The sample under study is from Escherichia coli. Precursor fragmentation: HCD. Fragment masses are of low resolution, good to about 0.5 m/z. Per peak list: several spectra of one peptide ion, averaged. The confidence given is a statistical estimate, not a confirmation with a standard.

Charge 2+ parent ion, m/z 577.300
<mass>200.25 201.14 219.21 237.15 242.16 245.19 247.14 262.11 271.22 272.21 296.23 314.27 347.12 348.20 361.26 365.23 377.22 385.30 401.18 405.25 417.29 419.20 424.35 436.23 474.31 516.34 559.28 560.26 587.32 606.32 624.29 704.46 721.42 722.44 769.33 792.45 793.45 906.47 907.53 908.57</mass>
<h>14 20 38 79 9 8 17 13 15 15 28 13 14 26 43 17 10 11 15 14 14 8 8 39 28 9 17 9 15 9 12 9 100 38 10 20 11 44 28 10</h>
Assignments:
y2 +AM[+15.9949] 237.15
y3 +Q 365.23
y4 +A 436.23
y6 +GI 606.32
y7 +Y 769.33
b2 +LS 201.14
b3 +I 314.27
b4 +A 385.30
y2-H2O 219.21
y3-H2O 347.12
y3-NH3 348.20
y4-NH3 419.20
b3-H2O 296.23
b6-H2O 587.32
Suggested sequence: LSIAYGIAQAM[+15.9949] (secure)
Formula: C51H84N12O16S | Intensity explained: 38% | Cleavages seen: 7 of 10 | Protein match: Enoyl-[acyl-carrier-protein] reductase [NADH] FabI (fabI, P0AEK4) | Residues: 18-28 | Organism: Escherichia coli | Residues the ladder does not order: L1-S2, G6-I7, A10-M11